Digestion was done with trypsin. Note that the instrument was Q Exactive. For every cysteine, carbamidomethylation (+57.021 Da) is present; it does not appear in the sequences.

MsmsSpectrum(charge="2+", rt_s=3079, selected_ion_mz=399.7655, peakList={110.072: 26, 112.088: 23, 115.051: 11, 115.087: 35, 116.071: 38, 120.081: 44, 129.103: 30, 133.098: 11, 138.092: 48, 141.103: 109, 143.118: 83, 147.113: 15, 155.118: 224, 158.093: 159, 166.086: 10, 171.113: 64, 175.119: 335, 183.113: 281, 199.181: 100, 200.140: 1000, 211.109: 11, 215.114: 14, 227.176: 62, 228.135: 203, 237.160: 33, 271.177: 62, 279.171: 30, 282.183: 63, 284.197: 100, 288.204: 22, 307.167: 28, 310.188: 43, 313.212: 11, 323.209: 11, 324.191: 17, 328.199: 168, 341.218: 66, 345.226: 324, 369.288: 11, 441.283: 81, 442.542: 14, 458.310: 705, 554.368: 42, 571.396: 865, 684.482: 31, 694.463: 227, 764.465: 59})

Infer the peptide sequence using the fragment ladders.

The precursor sits at m/z 399.7655 with charge 2+, so the neutral mass is 797.516 Da.

y series from the C-terminal end, starting value H2O + H+ (19.018):
y1 175.119: +156.101 = R
y2 288.204: +113.085 = L/I
y3 345.226: +57.022 = G
y4 458.310: +113.084 = L/I
y5 571.396: +113.086 = L/I
y6 684.482: +113.086 = L/I
Spacing between the final y ion and MH+: 114.04 = N

b ions read from the N-terminal end; the starting point is a proton (1.007):
b2 228.135: +227.128 = possibly A + R, or L/I + N, or Q + V (order not shown)
b3 341.218: +113.083 = L/I

The matched peptide is NLLLGLR, calculated mass 797.512 Da. Note that the steps do not separate L from I.

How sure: 0.98
Ions assigned: 200.140 -> a2, 571.396 -> y5, 458.310 -> y4, 175.119 -> y1, 345.226 -> y3, 228.135 -> b2, 328.199 -> y3-NH3, 158.093 -> y1-NH3, 199.181 -> internal LL-CO, 284.197 -> internal LLG, 143.118 -> internal LG-CO, 441.283 -> y4-NH3, 341.218 -> b3, 171.113 -> internal LG, 271.177 -> y2-NH3, 227.176 -> internal LL, 554.368 -> y5-NH3, 684.482 -> y6, 112.088 -> imm R-NH3, 288.204 -> y2, 324.191 -> b3-NH3, 211.109 -> b2-NH3, 323.209 -> b3-H2O